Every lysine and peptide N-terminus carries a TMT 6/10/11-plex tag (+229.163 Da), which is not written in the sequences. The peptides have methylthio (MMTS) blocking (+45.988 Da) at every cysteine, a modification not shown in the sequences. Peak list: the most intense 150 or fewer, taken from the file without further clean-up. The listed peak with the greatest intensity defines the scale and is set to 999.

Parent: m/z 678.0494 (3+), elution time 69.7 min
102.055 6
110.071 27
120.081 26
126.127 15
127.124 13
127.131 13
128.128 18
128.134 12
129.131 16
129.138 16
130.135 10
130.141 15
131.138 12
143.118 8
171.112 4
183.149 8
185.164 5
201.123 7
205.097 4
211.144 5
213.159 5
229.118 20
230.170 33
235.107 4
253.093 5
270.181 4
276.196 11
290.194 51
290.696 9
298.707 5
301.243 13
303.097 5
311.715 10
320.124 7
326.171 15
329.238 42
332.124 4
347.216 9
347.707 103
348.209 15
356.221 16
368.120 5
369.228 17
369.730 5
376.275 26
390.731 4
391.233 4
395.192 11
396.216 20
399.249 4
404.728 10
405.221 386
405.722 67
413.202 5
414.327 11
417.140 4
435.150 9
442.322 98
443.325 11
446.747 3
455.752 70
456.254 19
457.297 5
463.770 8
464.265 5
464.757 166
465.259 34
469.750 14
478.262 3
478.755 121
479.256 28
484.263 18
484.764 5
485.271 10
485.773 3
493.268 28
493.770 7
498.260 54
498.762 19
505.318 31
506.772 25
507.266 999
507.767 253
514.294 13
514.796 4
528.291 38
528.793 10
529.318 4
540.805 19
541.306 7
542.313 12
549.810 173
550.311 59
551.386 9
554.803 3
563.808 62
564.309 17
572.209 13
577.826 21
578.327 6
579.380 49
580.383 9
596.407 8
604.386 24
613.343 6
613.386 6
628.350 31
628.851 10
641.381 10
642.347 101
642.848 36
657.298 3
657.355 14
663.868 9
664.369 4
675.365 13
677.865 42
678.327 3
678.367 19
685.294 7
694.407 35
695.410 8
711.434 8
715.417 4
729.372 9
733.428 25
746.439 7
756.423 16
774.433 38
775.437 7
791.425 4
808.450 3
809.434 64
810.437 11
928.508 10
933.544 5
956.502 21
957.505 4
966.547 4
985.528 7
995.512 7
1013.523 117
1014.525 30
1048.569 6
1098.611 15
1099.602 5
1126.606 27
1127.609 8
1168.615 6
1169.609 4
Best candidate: GIGW(diox)VPIDSLEVEK [unlikely, 35%]
Identified fragments: 376.275 y1 +K, 505.318 y2 +E, 604.386 y3 +V, 733.428 y4 +E, 933.544 y6 +SL, 1048.569 y7 +D, 457.297 b3 +GIG, 675.365 b4 +W(diox), 774.433 b5 +V, 715.417 y4-18, 657.355 b4-18, 756.423 b5-18, 1168.615 b9-18, 746.439 a5, 102.055 Imm-E, 230.170 whole tag, 126.127 reporter ion, 127.124 reporter ion, 127.131 reporter ion, 128.128 reporter ion, 128.134 reporter ion, 129.131 reporter ion, 129.138 reporter ion, 130.135 reporter ion, 130.141 reporter ion, 131.138 reporter ion, 775.437 b5 13C, 1169.609 b9-18 13C

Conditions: organism=Mus musculus. Sample details: strain: C57BL/6J; material: quadriceps muscle; extract: TiO2 phosphopeptide enrichment (acetyl-lysine flow-through); sex: female; mixed groups: young, aged, aged + Corylin, pooled reference. The protease used was trypsin. The instrument used was Orbitrap Fusion Lumos.